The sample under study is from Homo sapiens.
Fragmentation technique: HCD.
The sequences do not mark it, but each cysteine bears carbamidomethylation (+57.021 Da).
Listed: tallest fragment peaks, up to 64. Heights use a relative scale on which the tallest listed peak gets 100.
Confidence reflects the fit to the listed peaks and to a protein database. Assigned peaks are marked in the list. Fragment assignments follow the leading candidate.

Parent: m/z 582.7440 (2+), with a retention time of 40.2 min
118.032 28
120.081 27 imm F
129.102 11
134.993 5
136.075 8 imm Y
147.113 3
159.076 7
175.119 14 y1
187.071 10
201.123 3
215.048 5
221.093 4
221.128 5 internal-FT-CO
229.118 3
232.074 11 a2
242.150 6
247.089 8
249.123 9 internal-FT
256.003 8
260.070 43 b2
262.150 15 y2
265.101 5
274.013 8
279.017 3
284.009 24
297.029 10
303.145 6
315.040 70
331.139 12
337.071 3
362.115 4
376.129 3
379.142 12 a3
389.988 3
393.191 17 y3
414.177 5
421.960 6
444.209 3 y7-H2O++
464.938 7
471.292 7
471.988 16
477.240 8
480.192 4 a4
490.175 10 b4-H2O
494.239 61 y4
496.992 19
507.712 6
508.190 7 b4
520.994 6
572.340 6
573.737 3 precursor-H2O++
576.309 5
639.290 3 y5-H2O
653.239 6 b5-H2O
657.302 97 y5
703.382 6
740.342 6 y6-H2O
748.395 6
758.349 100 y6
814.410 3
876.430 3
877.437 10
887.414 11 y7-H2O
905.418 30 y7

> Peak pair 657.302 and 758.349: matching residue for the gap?
The residue mass of threonine (T) is 101.048, which matches the gap of 101.047.

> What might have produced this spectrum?
[Acetyl]-GCFTYTMSR
Chance of being right: 99%
Close rivals: -

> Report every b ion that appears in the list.
b2 and b4.